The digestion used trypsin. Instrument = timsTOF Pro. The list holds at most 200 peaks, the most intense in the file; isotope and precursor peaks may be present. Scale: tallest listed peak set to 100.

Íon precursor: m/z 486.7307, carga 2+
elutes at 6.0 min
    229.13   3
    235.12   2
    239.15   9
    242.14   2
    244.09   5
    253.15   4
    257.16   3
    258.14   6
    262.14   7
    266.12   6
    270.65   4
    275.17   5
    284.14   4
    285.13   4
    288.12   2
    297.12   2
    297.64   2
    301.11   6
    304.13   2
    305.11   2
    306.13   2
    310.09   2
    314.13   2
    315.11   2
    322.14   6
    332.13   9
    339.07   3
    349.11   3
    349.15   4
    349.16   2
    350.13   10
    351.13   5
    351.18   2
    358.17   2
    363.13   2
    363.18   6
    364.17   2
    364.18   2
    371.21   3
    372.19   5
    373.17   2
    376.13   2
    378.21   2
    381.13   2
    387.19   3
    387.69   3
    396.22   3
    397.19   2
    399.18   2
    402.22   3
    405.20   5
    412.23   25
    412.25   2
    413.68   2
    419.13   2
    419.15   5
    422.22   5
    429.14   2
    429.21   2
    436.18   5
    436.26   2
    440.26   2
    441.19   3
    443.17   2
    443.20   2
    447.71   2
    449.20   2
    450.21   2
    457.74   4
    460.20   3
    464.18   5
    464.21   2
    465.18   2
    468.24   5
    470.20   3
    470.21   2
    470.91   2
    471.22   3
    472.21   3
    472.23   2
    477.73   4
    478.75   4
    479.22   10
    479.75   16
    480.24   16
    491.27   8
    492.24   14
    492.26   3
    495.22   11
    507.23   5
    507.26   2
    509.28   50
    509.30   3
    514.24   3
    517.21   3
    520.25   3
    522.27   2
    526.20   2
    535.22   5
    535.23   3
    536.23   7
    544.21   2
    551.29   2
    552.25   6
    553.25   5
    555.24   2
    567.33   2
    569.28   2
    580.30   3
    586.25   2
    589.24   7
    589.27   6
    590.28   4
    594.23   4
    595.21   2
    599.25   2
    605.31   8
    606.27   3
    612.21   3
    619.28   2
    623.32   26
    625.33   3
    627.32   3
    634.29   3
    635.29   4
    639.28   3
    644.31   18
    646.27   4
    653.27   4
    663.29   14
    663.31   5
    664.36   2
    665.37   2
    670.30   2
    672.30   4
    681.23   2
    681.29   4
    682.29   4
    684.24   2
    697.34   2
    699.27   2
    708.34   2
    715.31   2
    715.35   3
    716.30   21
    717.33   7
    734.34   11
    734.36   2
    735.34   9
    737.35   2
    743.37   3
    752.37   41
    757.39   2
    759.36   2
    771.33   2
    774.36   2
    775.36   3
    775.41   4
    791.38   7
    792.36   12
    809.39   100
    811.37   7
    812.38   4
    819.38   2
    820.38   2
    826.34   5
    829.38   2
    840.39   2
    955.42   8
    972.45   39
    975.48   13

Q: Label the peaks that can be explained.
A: 257.16: y2-H2O; 258.14: y2-NH3; 275.17: y2; 301.11: int. GEN; 322.14: a3; 349.16: int. NPH; 350.13: b3; 363.18: int. PHQ; 405.20: y7++; 412.23: y3; 413.68: b7++; 436.18: a4; 464.18: b4; 465.18: b4 iso1; 477.73: precursor-H2O++; 491.27: y4-H2O; 509.28: y4; 623.32: y5; 734.36: y6-H2O; 752.37: y6; 791.38: y7-H2O; 792.36: y7-NH3; 809.39: y7; 826.34: b7; 972.45: precursor

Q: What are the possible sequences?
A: YGENPHQK (near certain)

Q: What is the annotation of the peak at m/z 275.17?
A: Assignment for m/z 275.17: y2, i.e. the last 2 residues (QK), charge 1+.